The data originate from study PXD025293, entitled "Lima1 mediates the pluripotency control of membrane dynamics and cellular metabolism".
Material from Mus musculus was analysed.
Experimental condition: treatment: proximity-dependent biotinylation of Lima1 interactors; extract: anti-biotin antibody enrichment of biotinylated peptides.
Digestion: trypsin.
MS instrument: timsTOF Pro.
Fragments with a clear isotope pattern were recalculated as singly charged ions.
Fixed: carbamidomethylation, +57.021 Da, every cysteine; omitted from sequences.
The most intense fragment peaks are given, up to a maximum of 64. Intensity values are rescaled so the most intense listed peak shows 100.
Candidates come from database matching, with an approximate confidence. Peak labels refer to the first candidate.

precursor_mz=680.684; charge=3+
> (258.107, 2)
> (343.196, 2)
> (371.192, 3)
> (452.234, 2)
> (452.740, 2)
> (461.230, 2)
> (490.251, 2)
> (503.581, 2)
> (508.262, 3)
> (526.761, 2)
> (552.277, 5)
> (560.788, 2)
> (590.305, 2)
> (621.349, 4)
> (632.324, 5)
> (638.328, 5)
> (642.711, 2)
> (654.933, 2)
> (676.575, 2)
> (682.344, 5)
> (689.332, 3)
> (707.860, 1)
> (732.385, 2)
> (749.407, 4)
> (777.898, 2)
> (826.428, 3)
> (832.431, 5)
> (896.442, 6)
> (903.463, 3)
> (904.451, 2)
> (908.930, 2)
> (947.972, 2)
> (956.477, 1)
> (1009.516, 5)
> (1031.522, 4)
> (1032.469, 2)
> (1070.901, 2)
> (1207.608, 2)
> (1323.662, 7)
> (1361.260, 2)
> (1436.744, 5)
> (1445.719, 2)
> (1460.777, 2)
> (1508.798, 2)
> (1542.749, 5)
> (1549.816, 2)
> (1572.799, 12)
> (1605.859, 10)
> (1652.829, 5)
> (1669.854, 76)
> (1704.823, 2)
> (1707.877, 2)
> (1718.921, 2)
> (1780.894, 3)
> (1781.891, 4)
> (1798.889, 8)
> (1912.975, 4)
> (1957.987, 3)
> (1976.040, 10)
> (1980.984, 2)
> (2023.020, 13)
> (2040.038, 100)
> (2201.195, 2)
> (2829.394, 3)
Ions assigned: a(4) at 343.196, b(4) at 371.192, b(9)²⁺ at 452.234, y(4)-H2O at 490.251, y(4) at 508.262, y(9)-NH3²⁺ at 560.788, y(5) at 621.349, y(6)-NH3 at 732.385, y(6) at 749.407, y(13)-H2O²⁺ at 777.898, b(15)-H2O²⁺ at 826.428, b(8) at 832.431, y(7) at 896.442, b(9) at 903.463, y(16)-NH3²⁺ at 947.972, y(8) at 1009.516, b(10) at 1031.522, y(13)-CH4SO at 1508.798, y(13) at 1572.799, y(14)-CH4SO at 1605.859, b(15)-NH3 at 1652.829, b(15) at 1669.854, y(15)-H2O at 1780.894, y(15)-NH3 at 1781.891, y(15) at 1798.889, p at 2040.038
First choice: GALEPHINAQIM(+15.99)QLHHSK
Match confidence: 99%
Modified residues: oxidation on M12
Elemental formula: C88H142N28O26S
Theoretical neutral mass: 2039.0371 Da
Matched intensity: 70%
From protein: Superoxide dismutase [Mn], mitochondrial (Sod2, P09671)
Species: Mus musculus
Specificity: one end was not made by the enzyme
Order not shown by the fragments: G1-L3, H6-N8, H16-K18